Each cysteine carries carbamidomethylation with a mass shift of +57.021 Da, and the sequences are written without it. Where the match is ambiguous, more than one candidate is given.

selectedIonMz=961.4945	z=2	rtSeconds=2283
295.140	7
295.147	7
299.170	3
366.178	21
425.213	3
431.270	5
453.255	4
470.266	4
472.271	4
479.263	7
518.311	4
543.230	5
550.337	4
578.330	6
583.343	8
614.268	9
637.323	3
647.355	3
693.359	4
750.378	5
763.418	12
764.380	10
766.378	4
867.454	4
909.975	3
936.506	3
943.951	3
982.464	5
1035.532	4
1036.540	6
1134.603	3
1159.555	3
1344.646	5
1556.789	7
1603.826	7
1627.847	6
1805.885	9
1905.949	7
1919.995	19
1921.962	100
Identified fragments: {"518.311": "y4", "1159.555": "y9", "1344.646": "y11 +NA", "1556.789": "y13 +LV", "1627.847": "y14 +A", "295.147": "b2 +FF", "366.178": "b3 +A", "479.263": "b4 +L", "578.330": "b5 +V", "763.418": "b7 +NA", "867.454": "y7-CH4SO", "550.337": "a5", "1921.962": "prec", "299.170": "internal NAL"}
Interpretation: FFALVNALDEHM(ox)FPVR
Probability: 0.90
Other possibilities: none close
Modified residues: oxidation on M12
Theoretical neutral mass: 1920.9556 Da
Matched intensity: 56%
Backbone bonds with an ion: 6 of 15
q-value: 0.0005
Precursor neutral mass: 1920.974 Da
Order taken from the database: N6-A7, L8-M12, F13-R16

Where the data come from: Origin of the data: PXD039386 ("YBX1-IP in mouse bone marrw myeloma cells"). Sample source (organism): Mus musculus. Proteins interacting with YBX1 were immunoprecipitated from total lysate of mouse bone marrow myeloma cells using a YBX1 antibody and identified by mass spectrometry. Sample details: material: bone marrow myeloma cells; treatment: immunoprecipitation with anti-YBX1 antibody; extract: YBX1 immunoprecipitate, in-gel trypsin digest. The sample was digested using trypsin. Note that the data were acquired on Q Exactive HF with CID fragmentation.